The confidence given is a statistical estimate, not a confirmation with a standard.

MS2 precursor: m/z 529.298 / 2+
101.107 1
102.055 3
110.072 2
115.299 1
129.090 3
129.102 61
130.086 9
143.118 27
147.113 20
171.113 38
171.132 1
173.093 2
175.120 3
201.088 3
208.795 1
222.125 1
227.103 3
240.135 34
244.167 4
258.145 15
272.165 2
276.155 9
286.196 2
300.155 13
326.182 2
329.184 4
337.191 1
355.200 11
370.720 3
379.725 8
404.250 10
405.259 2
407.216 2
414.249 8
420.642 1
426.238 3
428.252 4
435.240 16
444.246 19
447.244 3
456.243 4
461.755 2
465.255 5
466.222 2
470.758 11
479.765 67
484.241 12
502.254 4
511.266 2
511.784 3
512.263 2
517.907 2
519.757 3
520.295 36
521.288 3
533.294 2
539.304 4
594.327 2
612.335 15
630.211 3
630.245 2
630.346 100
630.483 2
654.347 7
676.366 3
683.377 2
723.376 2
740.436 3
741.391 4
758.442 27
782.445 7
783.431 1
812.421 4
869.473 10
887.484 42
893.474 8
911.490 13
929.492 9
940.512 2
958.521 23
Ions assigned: [(147.11, "y1"), (276.16, "y2"), (404.25, "y3"), (533.29, "y4"), (630.35, "y5"), (758.44, "y6"), (379.73, "y6^2+"), (887.48, "y7"), (444.25, "y7^2+"), (958.52, "y8"), (479.77, "y8^2+"), (171.11, "b2"), (300.16, "b3"), (428.25, "b4"), (654.35, "b6"), (782.45, "b7"), (911.49, "b8"), (456.24, "b8^2+"), (129.10, "y1-H2O"), (130.09, "y1-NH3"), (258.15, "y2-H2O"), (612.34, "y5-H2O"), (740.44, "y6-H2O"), (370.72, "y6-H2O^2+"), (869.47, "y7-H2O"), (435.24, "y7-H2O^2+"), (940.51, "y8-H2O"), (470.76, "y8-H2O^2+"), (893.47, "b8-H2O"), (447.24, "b8-H2O^2+"), (143.12, "a2"), (520.30, "prec-H2O^2+"), (173.09, "internal-AE-CO"), (201.09, "internal-AE"), (227.10, "internal-PE"), (329.18, "internal-AEK"), (355.20, "internal-EKP"), (426.24, "internal-AEKP"), (484.24, "internal-EKPE"), (101.11, "Imm-K"), (102.06, "Imm-E")]
Candidate sequences:
1) VAEKPEKEK (confidence 0.99)
Modifications: none; Chemical formula: C46H80N12O16; Intensity explained: 83%; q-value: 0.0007; Termini: one end was not made by the enzyme

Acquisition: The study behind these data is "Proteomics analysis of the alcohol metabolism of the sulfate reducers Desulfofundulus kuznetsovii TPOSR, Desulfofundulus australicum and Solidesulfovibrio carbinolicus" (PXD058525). Sample details: organism: Desulfofundulus kuznetsovii; strain: TPOSR; material: cells; genotype: wild type; treatment: electron donor: butanol; dose: 5 mM; medium: sulfate basal medium with cobalt and vitamin B12; time: mid-exponential phase; setting: 55 °C. The peptides come from proteins digested with trypsin. The spectra come from Orbitrap Exploris 480, and fragmentation was by HCD.